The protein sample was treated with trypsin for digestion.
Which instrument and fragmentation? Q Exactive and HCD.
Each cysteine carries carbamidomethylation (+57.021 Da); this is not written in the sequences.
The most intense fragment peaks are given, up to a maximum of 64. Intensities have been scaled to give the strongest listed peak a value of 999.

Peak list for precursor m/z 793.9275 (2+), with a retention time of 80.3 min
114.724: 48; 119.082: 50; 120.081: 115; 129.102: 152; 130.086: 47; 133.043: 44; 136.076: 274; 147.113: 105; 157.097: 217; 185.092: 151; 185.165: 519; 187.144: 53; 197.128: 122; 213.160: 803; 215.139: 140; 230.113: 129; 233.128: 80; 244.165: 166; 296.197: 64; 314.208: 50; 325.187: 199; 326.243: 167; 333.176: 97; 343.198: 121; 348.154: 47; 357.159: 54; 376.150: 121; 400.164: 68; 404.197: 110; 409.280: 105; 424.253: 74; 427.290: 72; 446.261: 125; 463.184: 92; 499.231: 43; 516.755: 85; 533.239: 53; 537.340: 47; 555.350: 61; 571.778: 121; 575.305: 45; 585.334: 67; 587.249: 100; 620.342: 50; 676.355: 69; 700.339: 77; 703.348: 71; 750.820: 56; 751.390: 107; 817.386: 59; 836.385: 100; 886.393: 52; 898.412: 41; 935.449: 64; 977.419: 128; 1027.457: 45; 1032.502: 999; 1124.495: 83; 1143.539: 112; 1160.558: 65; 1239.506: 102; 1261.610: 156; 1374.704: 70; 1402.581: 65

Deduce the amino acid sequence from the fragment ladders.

Precursor (2+) at m/z 793.9275: neutral mass 1585.840 Da.

The y ions, taken from the C-terminus, build up from water plus a proton (19.018):
y1 147.113: +128.095 = K
y? 333.176: +186.063 = maybe W, or A + D, or E + G; order not shown
y? 446.261: +113.085 = L/I
y? 575.305: +129.044 = E
y? 676.355: +101.050 = T
y? 836.385: +160.030 = C(+57.02)
y? 935.449: +99.064 = V
y? 1032.502: +97.053 = P
y? 1160.558: +128.056 = Q
y? 1261.610: +101.052 = T
y? 1374.704: +113.094 = L/I
Delta mass, final y ion to intact peptide (MH+): 212.14 = maybe L/I + V; order not shown

For the b series, read from the N-terminus and start from a proton (1.007):
b2 213.160: +212.153 = maybe L/I + V; order not shown
b3 326.243: +113.083 = L/I
b4 427.290: +101.047 = T
b5 555.350: +128.060 = Q

So far the sequence reads [212.153]LTQPVCTEL[186.063]K, with masses in place of the unread parts. Each L may be isoleucine.

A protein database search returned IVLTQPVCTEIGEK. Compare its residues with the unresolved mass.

The gap of 212.153 is IV, calculated 212.152.
The gap of 186.063 is GE, calculated 186.064.
Total: 1585.839 Da calculated, 1585.840 Da from the precursor.

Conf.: 99%
Identified fragments:
y1	147.113
y3	333.176
y4	446.261
y5	575.305
y6	676.355
y7	836.385
y8	935.449
y9	1032.502
y9²⁺	516.755
y10	1160.558
y11	1261.610
y12	1374.704
b2	213.160
b3	326.243
b4	427.290
b5	555.350
y1-H2O	129.102
y1-NH3	130.086
y10-NH3	1143.539
y10-H2O²⁺	571.778
b4-H2O	409.280
b5-H2O	537.340
a2	185.165
internal LT-CO	187.144
internal PV	197.128
internal LT	215.139
internal TQ	230.113
internal VLT-H2O	296.197
internal VLT	314.208
internal QPV	325.187
internal LTQ	343.198
internal PVC	357.159
internal PVCTE	587.249
imm(C(cam))	133.043